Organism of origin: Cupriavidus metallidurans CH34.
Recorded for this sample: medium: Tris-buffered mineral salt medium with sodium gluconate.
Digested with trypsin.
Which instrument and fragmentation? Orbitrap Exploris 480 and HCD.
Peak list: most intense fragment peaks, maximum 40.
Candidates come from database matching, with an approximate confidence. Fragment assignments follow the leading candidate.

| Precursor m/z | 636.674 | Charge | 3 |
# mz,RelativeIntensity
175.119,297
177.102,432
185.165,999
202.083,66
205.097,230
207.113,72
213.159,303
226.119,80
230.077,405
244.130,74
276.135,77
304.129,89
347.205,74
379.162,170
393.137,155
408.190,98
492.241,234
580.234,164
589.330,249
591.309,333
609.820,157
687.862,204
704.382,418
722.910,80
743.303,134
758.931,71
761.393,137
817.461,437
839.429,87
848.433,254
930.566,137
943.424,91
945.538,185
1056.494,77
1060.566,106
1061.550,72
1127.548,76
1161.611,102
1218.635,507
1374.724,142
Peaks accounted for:
175.119 y1 +R
347.205 y3 +TA
589.330 y5 +LE
945.538 y8 +KLD
1060.566 y9 +D
1161.611 y10 +T
1218.635 y11 +G
609.820 y11 2+
1374.724 y13 +GV
687.862 y13 2+
761.393 y14 2+ +F
848.433 y16 2+ +SS
213.159 b2 +VI
591.309 b6
839.429 y16-H2O 2+
185.165 a2
177.102 internal FG-CO
205.097 internal FG
244.130 internal DK
379.162 internal SSFG
Leading candidate: VISSFGVGTDKLDLETAR [secure]
PTMs: none; Cleavages seen: 11 of 17; Protein's organism: Cupriavidus metallidurans; Neutral mass: 1907.000 Da; Stretches of unproven order: V1-I2, K11-D13, L14-E15, T16-A17